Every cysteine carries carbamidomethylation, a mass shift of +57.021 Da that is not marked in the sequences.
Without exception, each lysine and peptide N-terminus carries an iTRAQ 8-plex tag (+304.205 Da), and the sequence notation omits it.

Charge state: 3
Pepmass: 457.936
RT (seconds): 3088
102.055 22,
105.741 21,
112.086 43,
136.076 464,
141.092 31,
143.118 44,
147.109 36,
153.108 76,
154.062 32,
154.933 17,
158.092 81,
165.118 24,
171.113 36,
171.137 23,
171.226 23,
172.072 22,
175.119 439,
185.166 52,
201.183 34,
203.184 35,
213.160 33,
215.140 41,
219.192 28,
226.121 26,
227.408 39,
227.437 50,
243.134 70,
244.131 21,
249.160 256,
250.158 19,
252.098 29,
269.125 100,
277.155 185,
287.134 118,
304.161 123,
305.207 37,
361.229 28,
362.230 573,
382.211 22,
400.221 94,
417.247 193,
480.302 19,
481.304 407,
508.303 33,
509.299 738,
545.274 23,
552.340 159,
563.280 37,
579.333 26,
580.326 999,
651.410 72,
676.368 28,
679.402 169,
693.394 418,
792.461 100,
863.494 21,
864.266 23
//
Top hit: GFAVLYLER
Estimated probability: 0.99
Theoretical neutral mass: 1370.7865 Da
Explained intensity: 73%
Bond coverage: 7 of 8
Neutral mass: 1370.786 Da
Residues whose order the peaks leave open: L5-Y6
Fragment annotation: 102.055 is immonium E, 112.086 is immonium R-NH3, 136.076 is immonium Y, 143.118 is internal-AV-CO, 158.092 is y1-NH3, 171.113 is internal-AV, 175.119 is y1, 185.166 is internal-VL-CO, 213.160 is internal-VL, 215.140 is internal-LE-CO, 243.134 is internal-LE, 249.160 is internal-LY-CO, 277.155 is internal-LY, 287.134 is y2-NH3, 304.161 is y2, 362.230 is b1, 400.221 is y3-NH3, 417.247 is y3, 481.304 is a2, 509.299 is b2, 552.340 is a3, 563.280 is y4-NH3, 651.410 is a4, 676.368 is y5-NH3, 679.402 is b4, 693.394 is y5, 792.461 is y6, 863.494 is y7

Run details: Organism(s): Capra hircus. Sample conditions: strain: Anhui white goat; material: ovary; itraq mix: prepubertal and pubertal ovaries. Digestion enzyme: trypsin. The mass spectrometer was Q Exactive HF.